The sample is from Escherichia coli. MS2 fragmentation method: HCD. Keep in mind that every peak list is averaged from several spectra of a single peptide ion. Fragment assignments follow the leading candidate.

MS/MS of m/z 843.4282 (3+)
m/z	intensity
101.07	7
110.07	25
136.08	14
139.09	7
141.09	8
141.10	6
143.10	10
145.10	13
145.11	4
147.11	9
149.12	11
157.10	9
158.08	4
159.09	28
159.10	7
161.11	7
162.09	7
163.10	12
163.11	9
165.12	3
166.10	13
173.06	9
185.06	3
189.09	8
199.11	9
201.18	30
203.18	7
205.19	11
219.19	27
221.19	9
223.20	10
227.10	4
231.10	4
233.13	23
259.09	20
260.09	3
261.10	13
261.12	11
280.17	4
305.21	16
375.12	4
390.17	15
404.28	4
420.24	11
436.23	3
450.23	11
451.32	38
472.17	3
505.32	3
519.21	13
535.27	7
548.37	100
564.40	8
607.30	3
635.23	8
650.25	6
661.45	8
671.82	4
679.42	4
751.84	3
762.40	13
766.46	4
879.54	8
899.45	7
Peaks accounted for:
451.32 → y1
159.09 → Imm-W
110.07 → Imm-H
305.21 → intact tag
762.40 → b4
450.23 → b5++
420.24 → b1
564.40 → y2
879.54 → y5
101.07 → Imm-Q
899.45 → b5
535.27 → b2
766.46 → y4
671.82 → b8++
679.42 → y3
751.84 → b9++
607.30 → b7++
Interpretation: [iTRAQ8plex]-N[Deamidated]DINHWQEC[Carbamidomethyl]FISDLK[iTRAQ8plex]
Confidence: almost certain
Elemental formula: C98[13C]14H170N28[15N]2O34S; Calculated monoisotopic mass: 2527.2627 Da; Share of listed intensity explained: 27%; Bond coverage: 12 of 14; Protein's organism: Escherichia coli